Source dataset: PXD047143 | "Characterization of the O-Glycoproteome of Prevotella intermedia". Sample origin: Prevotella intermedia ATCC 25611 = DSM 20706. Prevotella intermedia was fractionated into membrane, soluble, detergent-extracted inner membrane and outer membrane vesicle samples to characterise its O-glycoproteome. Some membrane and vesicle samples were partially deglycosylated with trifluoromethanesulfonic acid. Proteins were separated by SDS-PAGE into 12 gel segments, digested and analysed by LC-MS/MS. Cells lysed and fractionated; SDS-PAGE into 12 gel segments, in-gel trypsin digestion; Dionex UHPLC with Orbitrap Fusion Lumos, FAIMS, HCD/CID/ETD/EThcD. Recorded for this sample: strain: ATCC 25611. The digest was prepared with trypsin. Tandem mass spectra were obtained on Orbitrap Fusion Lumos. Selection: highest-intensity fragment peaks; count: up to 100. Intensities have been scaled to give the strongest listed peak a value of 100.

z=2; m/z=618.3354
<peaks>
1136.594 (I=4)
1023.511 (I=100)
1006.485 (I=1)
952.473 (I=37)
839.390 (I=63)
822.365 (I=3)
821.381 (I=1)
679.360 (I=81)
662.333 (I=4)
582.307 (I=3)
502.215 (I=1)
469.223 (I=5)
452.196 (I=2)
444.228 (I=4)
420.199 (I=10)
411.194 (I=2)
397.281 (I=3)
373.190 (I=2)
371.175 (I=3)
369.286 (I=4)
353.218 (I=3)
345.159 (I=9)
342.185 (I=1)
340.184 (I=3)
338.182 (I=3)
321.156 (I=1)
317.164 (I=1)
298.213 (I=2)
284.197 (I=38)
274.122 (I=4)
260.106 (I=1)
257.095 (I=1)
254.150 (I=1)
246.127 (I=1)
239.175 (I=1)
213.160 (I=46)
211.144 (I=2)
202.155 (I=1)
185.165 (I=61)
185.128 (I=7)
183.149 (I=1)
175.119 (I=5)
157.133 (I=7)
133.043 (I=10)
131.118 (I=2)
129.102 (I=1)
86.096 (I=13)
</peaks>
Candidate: VIALC(+57.02)PIMYR, probability 0.99
Molecular formula: C56H94N14O13S2
Calculated mass: 1234.6566 Da
Mass error: -0.3 ppm
Explained intensity: 96%
Bonds covered: 9 of 9
Observed mass: 1234.656 Da
Order not fixed by the main ion series: none
Peaks accounted for:
mz,ion
175.12,y1
338.18,y2
469.22,y3
582.31,y4
679.36,y5
340.18,y5^2
839.39,y6
420.20,y6^2
952.47,y7
1023.51,y8
1136.59,y9
213.16,b2
284.20,b3
397.28,b4
321.16,y2-NH3
452.20,y3-NH3
662.33,y5-NH3
822.37,y6-NH3
1006.49,y8-NH3
185.17,a2
369.29,a4
157.13,int. IA-CO
183.15,int. PI-CO
185.13,int. IA
211.14,int. PI
246.13,int. LC(+57.02)-CO
274.12,int. LC(+57.02)
298.21,int. IAL
342.19,int. PIM
345.16,int. ALC(+57.02)
371.18,int. LC(+57.02)P
502.22,int. C(+57.02)PIM
86.10,immonium L/I
133.04,immonium C(cam)